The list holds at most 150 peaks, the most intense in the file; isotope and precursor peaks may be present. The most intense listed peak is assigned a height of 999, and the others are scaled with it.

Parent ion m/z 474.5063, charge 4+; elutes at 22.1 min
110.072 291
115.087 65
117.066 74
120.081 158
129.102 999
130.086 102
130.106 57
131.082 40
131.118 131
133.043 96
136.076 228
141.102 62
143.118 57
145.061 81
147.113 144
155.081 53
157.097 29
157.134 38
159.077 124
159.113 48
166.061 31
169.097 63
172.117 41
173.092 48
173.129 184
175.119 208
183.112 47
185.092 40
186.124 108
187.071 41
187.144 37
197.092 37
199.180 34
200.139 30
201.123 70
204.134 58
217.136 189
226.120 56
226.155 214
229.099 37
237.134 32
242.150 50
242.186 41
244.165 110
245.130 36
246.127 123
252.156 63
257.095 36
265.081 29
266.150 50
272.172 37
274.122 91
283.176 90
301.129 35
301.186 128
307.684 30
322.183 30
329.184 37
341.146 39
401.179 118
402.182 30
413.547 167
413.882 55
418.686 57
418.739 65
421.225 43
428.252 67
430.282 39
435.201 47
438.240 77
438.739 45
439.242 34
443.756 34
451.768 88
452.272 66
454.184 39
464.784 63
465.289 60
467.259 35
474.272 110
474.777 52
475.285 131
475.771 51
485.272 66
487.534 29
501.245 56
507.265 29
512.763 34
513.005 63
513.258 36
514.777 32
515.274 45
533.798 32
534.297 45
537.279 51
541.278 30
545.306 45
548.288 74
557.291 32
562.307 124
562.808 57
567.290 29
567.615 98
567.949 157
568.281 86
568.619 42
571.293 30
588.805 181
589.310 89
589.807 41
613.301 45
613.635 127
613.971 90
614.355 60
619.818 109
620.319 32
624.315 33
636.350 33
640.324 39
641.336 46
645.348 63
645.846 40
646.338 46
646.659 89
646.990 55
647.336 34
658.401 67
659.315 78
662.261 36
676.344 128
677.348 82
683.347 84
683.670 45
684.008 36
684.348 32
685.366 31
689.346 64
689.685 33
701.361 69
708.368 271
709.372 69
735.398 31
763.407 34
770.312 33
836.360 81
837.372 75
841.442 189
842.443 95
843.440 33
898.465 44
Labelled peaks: 147.113 (y1 +K) | 244.165 (y2 +P) | 428.252 (y4 +PS) | 515.274 (y5 +S) | 841.442 (y8 +PQT) | 421.225 (y8^2+) | 562.307 (y10^2+ +PK(+57.02)) | 641.336 (y12^2+ +SA) | 763.407 (y14^2+ +PF) | 145.061 (b2 +SG) | 467.259 (b5 +PKP) | 701.361 (b7 +FS) | 129.102 (y1-18) | 130.086 (y1-17) | 226.155 (y2-18) | 157.097 (y3-18^2+) | 683.347 (b7-18) | 117.066 (a2) | 120.081 (immonium F) | 130.106 (y1-18 M+1) | 562.808 (y10^2+ M+1) | 684.348 (b7-18 M+1) | 842.443 (y8 M+1) | 843.440 (y8 M+2)
Peptide call: SGPKPFSAPK(+57.02)PQTSPSPK, probability 65%
Precursor neutral mass: 1893.996 Da

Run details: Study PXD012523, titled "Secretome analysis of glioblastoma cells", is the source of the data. The sample was prepared from Homo sapiens. Sample conditions: strain: LN308 glioblastoma cell line; material: conditioned medium (secretome); medium: serum-free DMEM; extract: ethanol-precipitated proteins, tryptic digest. enzyme=trypsin. MS2 spectra: HCD, acquired on Q Exactive.